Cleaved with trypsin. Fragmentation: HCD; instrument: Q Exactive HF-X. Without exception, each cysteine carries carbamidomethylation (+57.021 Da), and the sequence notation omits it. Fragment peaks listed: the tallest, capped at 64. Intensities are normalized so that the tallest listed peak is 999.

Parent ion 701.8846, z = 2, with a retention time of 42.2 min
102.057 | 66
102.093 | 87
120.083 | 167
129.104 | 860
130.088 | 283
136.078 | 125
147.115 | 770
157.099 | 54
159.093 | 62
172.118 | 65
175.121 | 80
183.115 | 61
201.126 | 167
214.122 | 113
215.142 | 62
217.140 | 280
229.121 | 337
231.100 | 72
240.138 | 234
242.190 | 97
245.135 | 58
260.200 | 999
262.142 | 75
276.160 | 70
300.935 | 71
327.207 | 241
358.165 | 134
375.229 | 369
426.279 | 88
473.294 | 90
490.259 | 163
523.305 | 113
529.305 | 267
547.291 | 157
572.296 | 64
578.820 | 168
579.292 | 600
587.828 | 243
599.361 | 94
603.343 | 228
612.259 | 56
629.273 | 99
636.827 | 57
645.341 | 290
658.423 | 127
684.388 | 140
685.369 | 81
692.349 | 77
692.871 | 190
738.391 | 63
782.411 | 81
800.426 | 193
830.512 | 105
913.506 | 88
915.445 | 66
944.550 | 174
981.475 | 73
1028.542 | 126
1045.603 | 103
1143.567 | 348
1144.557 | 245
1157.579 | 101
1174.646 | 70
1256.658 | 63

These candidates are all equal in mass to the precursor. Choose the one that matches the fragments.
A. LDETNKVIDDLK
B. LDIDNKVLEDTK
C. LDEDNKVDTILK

Select A (LDETNKVIDDLK). b and y ions matched: 19 for A, 6 for B and 11 for C.

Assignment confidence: almost certain, 99%
Annotated peaks: 102.057 imm(E) | 129.104 y1-H2O | 130.088 y1-NH3 | 147.115 y1 | 201.126 a2 | 229.121 b2 | 231.100 internal ET | 242.190 y2-H2O | 260.200 y2 | 358.165 b3 | 375.229 y3 | 490.259 y4 | 523.305 y9²⁺ | 578.820 y10-H2O²⁺ | 587.828 y10²⁺ | 603.343 y5 | 636.827 y11-NH3²⁺ | 645.341 y11²⁺ | 782.411 b7-H2O | 800.426 b7 | 830.512 y7 | 913.506 b8 | 944.550 y8 | 1028.542 b9 | 1045.603 y9 | 1143.567 b10 | 1174.646 y10 | 1256.658 b11